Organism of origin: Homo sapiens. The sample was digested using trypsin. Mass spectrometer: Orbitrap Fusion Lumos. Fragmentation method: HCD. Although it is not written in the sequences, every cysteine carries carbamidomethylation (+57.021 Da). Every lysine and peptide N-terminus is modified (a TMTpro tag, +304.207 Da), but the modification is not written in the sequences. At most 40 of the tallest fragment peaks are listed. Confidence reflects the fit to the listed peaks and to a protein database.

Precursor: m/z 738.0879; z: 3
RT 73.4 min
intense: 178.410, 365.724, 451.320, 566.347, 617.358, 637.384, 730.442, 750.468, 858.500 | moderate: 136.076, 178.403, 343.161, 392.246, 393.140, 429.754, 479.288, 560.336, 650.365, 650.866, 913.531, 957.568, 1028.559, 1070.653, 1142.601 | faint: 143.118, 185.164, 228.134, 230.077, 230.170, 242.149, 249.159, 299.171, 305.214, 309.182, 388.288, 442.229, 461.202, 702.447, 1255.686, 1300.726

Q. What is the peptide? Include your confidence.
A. SPAGLQVLNDYLADK, high, 99%

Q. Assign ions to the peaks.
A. 451.320 = y1 | 566.347 = y2 | 637.384 = y3 | 750.468 = y4 | 913.531 = y5 | 1028.559 = y6 | 1142.601 = y7 | 1255.686 = y8 | 392.246 = b1 | 560.336 = b3 | 617.358 = b4 | 730.442 = b5 | 858.500 = b6 | 957.568 = b7 | 1070.653 = b8 | 702.447 = a5 | 228.134 = internal QV | 230.077 = internal ND | 242.149 = internal LQ | 299.171 = internal GLQ | 343.161 = internal LND | 393.140 = internal NDY | 442.229 = internal VLND | 136.076 = imm(Y) | 305.214 = tag ion

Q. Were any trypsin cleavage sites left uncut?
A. There are none.

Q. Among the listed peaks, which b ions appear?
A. b1, b3, b4, b5, b6, b7 and b8.